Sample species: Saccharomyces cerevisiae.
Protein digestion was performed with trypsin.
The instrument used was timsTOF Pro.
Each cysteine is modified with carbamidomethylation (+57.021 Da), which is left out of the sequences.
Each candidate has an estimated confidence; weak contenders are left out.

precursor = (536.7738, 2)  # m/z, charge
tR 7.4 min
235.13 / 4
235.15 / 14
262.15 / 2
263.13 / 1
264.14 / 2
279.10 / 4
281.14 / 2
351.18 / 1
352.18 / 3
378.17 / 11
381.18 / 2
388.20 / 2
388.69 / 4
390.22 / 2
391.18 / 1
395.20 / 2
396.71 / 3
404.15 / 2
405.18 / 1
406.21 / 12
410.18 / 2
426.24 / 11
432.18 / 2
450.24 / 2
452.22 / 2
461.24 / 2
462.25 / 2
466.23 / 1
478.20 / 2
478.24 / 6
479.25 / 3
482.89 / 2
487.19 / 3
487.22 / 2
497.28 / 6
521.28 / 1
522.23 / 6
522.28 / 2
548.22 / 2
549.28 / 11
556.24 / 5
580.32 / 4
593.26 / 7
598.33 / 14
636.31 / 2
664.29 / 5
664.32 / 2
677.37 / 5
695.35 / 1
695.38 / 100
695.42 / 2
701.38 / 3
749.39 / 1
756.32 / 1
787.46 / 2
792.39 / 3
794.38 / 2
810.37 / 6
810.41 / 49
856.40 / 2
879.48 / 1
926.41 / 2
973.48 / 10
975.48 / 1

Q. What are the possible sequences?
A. VYDPTAHAAK
Conf.: 99%
Lower-ranked matches: none in contention

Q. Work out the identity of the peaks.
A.
ion	m/z
y(4)	426.24
y(5)	497.28
y(6)	598.33
y(7)	695.38
y(8)	810.41
y(9)	973.48
b(2)	263.13
b(3)	378.17
y(6)-18	580.32
y(7)-18	677.37
y(8)-18	792.39
y(8)-18^2	396.71
y(9)-18^2	478.24
a(2)	235.15
internal YD	279.10
internal PTAHAA	549.28